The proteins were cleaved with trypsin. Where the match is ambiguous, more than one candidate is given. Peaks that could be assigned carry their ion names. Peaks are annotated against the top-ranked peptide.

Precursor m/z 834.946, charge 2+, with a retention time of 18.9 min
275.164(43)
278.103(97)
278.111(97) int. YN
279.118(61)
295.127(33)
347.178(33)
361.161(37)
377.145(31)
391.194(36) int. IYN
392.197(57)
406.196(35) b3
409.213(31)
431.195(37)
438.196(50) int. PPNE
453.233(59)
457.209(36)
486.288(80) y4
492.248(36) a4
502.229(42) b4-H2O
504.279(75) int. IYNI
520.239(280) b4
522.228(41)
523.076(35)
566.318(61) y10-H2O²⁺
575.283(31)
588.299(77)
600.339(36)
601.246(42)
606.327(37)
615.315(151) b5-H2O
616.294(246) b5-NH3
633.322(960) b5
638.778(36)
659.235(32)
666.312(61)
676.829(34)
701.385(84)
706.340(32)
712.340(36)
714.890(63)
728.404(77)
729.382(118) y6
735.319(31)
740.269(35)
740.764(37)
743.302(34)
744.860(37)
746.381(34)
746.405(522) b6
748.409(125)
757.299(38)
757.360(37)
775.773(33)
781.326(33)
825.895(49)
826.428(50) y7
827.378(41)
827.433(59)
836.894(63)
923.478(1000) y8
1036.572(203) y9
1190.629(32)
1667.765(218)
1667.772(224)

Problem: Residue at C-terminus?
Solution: K, lysine.

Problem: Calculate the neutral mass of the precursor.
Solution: The value is 1667.877 Da, the product of (m/z − 1.00728) and 2.

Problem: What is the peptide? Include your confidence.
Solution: EIYNIIPPNEPELK
How sure: very strong, 99%